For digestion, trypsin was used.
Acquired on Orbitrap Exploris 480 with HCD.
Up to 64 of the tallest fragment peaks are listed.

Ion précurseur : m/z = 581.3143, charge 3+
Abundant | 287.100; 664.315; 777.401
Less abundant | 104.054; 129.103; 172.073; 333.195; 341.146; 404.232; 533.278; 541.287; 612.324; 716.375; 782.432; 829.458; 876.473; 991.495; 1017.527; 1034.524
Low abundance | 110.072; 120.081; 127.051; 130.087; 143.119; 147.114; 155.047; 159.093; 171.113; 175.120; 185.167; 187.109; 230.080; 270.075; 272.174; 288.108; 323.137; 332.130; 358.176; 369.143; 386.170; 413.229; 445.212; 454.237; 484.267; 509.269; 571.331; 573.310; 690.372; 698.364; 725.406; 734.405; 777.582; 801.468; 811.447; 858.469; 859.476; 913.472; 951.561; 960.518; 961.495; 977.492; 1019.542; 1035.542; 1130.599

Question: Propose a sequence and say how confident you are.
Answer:
#1 EFRVPSIMGLAGATHR, 0.99

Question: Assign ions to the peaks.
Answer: 104.054 -> M immonium, 110.072 -> H immonium, 120.081 -> F immonium, 175.120 -> y1, 413.229 -> y3, 484.267 -> y4, 509.269 -> b9²⁺, 541.287 -> y5, 612.324 -> y6, 698.364 -> b6-H2O, 716.375 -> b6, 725.406 -> y7, 782.432 -> y8, 801.468 -> a7, 811.447 -> b7-H2O, 829.458 -> b7, 913.472 -> y9, 960.518 -> b8, 1017.527 -> b9, 1130.599 -> b10

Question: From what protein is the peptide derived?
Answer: Phosphoenolpyruvate synthase (C3Y92_01910, A0A4P6HTA3, Solidesulfovibrio carbinolicus), residues 532 to 547.